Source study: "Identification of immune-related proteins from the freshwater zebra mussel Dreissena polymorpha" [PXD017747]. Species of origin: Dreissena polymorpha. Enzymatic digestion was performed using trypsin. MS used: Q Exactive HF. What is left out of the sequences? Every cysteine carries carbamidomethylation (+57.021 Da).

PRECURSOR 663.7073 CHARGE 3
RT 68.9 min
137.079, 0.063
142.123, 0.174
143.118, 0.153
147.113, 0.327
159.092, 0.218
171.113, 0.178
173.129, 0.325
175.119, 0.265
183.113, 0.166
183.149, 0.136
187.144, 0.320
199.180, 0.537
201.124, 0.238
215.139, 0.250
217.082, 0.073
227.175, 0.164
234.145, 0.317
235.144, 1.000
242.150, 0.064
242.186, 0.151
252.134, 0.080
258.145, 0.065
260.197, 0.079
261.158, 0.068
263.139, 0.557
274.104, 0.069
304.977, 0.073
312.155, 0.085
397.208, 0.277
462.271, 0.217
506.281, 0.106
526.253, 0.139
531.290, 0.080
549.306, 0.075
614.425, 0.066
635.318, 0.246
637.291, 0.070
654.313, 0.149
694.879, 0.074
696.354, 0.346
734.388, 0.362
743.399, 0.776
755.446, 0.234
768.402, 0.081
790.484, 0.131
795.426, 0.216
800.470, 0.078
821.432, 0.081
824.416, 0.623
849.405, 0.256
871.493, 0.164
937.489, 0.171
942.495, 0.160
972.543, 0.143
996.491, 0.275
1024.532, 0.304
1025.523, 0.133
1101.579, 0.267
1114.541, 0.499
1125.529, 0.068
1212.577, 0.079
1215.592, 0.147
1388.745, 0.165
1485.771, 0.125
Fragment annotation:
147.113,y1
234.145,y2
397.208,y3
526.253,y4
654.313,y5
824.416,y7
1024.532,y9
1388.745,y13
694.879,y13²⁺
743.399,y14²⁺
263.139,b2
755.446,b7
235.144,a2
143.118,internal LG-CO
171.113,internal LG
173.129,internal LS-CO
183.113,internal LS-H2O
201.124,internal LS
242.150,internal LQ
242.186,internal LK
252.134,internal PPG
258.145,internal SLG
462.271,internal PPGPL
549.306,internal PPGPLS
Likeliest peptide: VYLKPPGPLSLGLQEYSK [99%]
Modified residues: none
Molecular formula: C94H149N21O26
Calculated mass: 1988.0983 Da
Matched intensity: 49%
Bonds covered: 11 of 17
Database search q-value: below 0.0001
Taxon: Dreissena polymorpha
Neutral mass: 1988.100 Da